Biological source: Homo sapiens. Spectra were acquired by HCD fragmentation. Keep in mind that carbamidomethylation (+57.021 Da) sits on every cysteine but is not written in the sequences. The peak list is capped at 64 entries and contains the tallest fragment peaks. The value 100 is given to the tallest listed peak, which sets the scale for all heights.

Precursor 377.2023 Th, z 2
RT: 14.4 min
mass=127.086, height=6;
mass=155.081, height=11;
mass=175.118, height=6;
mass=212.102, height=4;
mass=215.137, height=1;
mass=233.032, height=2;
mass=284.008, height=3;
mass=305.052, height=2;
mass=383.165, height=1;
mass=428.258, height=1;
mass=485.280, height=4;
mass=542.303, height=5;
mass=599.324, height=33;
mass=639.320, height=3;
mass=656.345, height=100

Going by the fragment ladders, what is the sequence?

The precursor at m/z 377.2023, charge 2+, has a neutral mass of 752.390 Da.

The y ladder begins at 19.018 (water plus a proton) and is read from the C-terminus:
y1 175.118: +156.100 = R
y ion 428.258: +253.140 = a gap that could be P + R
y ion 485.280: +57.022 = G
y ion 542.303: +57.023 = G
y ion 599.324: +57.021 = G
y ion 656.345: +57.021 = G
Subtract the last y ion from the whole peptide (MH+): 97.05 = P

b series | from N-terminus | start H+ (1.007):
b2 155.081: +154.074 = a gap that could be G + P
b3 212.102: +57.021 = G
b ion 383.165: +171.063 = a gap that could be G + N
From: last b ion; to: whole peptide (MH+ - H2O); difference: 352.22 = a gap, not read here

From b 383.165, y 428.258 and the neutral mass: 57.02 = G
From b 383.165, y 175.118 and the neutral mass: 196.12 = a gap that could be P + V

These singly charged ions give only part of the sequence: PGGGGG[196.12]R.

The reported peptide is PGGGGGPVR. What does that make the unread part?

PV weighs 196.121, for the gap of 196.12.
Calculated mass 752.393 Da; observed 752.390 Da.

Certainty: 99%
Matched peaks:
175.118  y1
428.258  y4
485.280  y5
542.303  y6
599.324  y7
656.345  y8
155.081  b2
212.102  b3
383.165  b6
639.320  y8-17
127.086  a2